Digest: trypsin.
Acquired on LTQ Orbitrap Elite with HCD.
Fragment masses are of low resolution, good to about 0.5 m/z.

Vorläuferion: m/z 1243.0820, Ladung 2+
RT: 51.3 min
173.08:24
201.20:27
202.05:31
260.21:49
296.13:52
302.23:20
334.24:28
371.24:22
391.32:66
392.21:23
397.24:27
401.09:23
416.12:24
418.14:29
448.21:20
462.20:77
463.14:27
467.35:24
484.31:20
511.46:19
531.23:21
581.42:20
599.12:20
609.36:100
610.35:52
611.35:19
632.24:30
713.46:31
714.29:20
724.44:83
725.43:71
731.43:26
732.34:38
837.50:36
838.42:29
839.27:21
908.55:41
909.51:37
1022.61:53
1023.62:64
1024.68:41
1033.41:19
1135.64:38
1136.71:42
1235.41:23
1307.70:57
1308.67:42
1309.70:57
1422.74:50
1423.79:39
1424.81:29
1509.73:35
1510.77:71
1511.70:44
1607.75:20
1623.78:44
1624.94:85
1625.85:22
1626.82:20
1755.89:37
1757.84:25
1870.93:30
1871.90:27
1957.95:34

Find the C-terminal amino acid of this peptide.
K = lysine.

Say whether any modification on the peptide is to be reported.
Negative.

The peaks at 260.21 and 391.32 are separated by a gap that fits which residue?
That is a gap of 131.11, so it matches methionine (M) (residue mass 131.04).

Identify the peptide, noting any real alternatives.
1) ISLTNSDMNSDGDINALDFAMLK [99%]

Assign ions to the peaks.
y2	260.21
y3	391.32
y4	462.20
y5	609.36
y6	724.44
y7	837.50
y8	908.55
y9	1022.61
y10	1135.64
y12	1307.70
y13	1422.74
y14	1509.73
y15	1623.78
b2	201.20
b7	731.43
b12	1235.41
b3-H2O	296.13
b4-H2O	397.24
b5-H2O	511.46
b7-H2O	713.46
a2	173.08
y3 iso1	392.21
y4 iso1	463.14
y5 iso1	610.35
y12 iso1	1308.67
y13 iso1	1423.79

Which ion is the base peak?
What appears at m/z 609.36 is y5, namely the last 5 residues (FAMLK), charge 1+.

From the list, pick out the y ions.
y2, y3, y4, y5, y6, y7, y8, y9, y10, y12, y13, y14 and y15.